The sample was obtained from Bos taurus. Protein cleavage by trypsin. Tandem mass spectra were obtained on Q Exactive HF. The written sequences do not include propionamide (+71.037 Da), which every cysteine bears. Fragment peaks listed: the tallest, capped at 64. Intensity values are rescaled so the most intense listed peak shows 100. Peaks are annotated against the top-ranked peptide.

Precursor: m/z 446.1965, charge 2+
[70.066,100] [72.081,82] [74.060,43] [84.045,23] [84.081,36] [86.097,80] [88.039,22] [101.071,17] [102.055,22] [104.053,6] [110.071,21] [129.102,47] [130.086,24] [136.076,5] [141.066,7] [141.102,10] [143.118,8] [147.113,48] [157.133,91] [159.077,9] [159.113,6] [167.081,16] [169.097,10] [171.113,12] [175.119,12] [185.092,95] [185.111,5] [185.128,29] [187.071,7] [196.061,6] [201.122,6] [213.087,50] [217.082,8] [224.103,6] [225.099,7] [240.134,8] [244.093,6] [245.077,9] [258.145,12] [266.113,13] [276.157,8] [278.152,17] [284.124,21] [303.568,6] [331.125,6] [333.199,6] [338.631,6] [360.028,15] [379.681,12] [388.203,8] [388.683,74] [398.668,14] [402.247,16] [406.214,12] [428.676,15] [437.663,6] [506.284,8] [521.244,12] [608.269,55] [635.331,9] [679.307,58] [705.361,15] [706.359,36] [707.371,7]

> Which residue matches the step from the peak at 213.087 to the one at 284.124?
Taking the difference yields 71.037, in agreement with alanine (A), residue mass 71.037.

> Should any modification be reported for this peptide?
No, none.

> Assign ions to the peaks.
70.066 immonium P; 84.045 immonium Q-NH3; 84.081 immonium K-NH3; 88.039 a1; 101.071 immonium Q; 104.053 immonium M; 129.102 y1-H2O; 130.086 y1-NH3; 141.066 internal-AS-H2O; 141.102 internal-PA-CO; 147.113 y1; 159.077 internal-AS; 169.097 internal-PA; 185.092 a2; 213.087 b2; 244.093 internal-DQ; 266.113 b3-H2O; 278.152 y2; 284.124 b3; 331.125 internal-SDQ; 379.681 y7-H2O^2; 388.203 y3-H2O; 388.683 y7^2; 406.214 y3; 521.244 y4; 608.269 y5; 679.307 y6

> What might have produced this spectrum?
  DPASDQMK: confident

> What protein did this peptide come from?
Catalase (CAT, P00432), residues 6 to 13.

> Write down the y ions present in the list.
y1, y2, y3, y4, y5, y6 and y7.

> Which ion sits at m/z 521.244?
m/z 521.244 represents y4, namely the last 4 residues (DQMK), charge 1+.

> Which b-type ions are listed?
b2 and b3.